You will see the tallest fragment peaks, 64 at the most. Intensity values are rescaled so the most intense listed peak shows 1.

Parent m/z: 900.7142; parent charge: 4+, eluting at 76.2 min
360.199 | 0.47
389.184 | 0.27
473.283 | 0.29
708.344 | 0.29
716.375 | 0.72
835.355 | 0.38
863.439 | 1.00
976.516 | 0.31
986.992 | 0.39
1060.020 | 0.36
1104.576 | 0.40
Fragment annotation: {"360.199": "y3+", "389.184": "internal LM[+15.9949]Q", "473.283": "y4+", "708.344": "b13++", "716.375": "y6+", "863.439": "y7+", "976.516": "y8+", "986.992": "y16++", "1060.020": "b19-H2O++", "1104.576": "y9+"}
Putative peptide: NAPLHAPPSEHYTIVFNTFVLM[+15.9949]QLFNEINAR
Confidence: 90%
Mods: oxidation on M22
Formula: C165H247N43O46S
Monoisotopic mass: 3598.8031 Da
Mass error: +6.8 ppm
Backbone bonds with an ion: 8 of 30
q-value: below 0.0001
Protein's organism: Mus musculus
Neutral mass: 3598.828 Da
Residues the ladder does not order: N1-T13, I14-V15, F16-M22, N26-E27, N29-R31

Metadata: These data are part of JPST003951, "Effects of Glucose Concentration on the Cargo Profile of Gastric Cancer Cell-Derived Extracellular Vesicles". The sample analysed here came from Mus musculus. Proteolysis was carried out with trypsin. Tandem mass spectra were obtained on Q Exactive.